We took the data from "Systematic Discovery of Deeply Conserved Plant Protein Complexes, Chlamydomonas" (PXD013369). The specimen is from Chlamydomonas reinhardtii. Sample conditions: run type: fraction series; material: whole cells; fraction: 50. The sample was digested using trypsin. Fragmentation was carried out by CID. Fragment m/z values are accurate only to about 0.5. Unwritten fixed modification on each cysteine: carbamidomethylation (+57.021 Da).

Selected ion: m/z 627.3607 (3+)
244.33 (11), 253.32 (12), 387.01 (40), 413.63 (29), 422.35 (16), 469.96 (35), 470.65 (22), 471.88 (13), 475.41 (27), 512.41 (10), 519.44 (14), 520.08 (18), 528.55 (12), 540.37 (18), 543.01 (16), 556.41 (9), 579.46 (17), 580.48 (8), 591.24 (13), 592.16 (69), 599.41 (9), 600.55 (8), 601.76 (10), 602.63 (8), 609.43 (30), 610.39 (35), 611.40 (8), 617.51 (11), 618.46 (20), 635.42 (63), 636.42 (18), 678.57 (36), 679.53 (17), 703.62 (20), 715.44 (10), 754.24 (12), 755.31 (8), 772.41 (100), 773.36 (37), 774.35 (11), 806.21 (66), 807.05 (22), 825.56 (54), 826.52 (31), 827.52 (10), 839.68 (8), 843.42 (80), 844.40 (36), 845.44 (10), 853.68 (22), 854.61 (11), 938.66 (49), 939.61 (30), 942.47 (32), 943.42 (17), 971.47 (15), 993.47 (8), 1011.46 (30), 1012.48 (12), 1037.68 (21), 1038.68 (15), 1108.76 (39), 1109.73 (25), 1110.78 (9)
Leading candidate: LRPVIVFLVAHCTAQR - confident
Mods: only the fixed ones
Calculated mass: 1879.0614 Da
Explained intensity: 65%
Backbone bonds with an ion: 11 of 15
Protein: Uncharacterized protein (CHLRE_13g565650v5, A8HRQ4)
Protein's organism: Chlamydomonas reinhardtii
Observed mass: 1879.060 Da
Interpreted peaks: 772.41 y_6 | 843.42 y_7 | 806.21 y_14++ | 635.42 y_5 | 825.56 b_7 | 938.66 b_8 | 387.01 y_6++ | 1108.76 b_10 | 773.36 y_6 13C | 844.40 y_7 13C | 678.57 b_6 | 469.96 b_8++ | 942.47 y_8 | 826.52 b_7 13C | 939.61 b_8 13C | 475.41 y_4 | 1109.73 b_10 13C | 853.68 b_15++ | 1037.68 b_9 | 703.62 b_12++ | 636.42 y_5 13C | 579.46 b_5 | 679.53 b_6 13C | 943.42 y_8 13C | 422.35 y_7++ | 1038.68 b_9 13C | 519.44 b_9++ or y_9-H2O++ | 754.24 b_13++ | 528.55 y_9++ | 601.76 y_10++ | 580.48 b_5 13C